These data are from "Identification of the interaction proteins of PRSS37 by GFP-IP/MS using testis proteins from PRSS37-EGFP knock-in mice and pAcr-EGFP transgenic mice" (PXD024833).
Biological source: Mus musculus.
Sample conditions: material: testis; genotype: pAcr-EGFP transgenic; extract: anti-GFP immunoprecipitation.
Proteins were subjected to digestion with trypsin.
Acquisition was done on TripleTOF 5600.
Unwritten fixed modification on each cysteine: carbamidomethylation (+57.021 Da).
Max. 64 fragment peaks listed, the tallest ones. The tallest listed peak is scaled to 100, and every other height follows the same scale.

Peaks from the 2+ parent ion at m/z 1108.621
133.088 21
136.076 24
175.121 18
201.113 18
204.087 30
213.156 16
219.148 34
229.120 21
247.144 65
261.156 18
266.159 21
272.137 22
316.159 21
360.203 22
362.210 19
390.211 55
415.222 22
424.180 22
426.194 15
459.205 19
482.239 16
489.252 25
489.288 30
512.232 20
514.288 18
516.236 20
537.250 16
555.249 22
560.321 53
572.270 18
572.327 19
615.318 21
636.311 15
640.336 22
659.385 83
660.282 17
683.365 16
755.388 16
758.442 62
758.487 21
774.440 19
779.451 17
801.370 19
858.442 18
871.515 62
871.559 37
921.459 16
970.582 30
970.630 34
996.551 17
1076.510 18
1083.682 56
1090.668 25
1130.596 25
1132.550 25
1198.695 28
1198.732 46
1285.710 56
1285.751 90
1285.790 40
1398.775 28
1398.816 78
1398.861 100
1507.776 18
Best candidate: VFITNGWLSDLVIVVAVTNR - near certain, 99%
Chemical formula: C103H166N26O28; Calculated mass: 2215.2365 Da; Explained intensity: 37%; Backbone bonds with an ion: 10 of 19; Protein match: Long-chain specific acyl-CoA dehydrogenase, mitochondrial (Acadl, P51174)
Peaks accounted for: y1 = 175.121, a2 = 219.148, b2 = 247.144, y2-NH3 = 272.137, int FIT = 362.210, y3 = 390.211, int SDLV = 415.222, y5 = 560.321, b6-NH3 = 615.318, y6 = 659.385, y7 = 758.442, y10 = 1083.682, y11 = 1198.732, y12 = 1285.751, y13 = 1398.816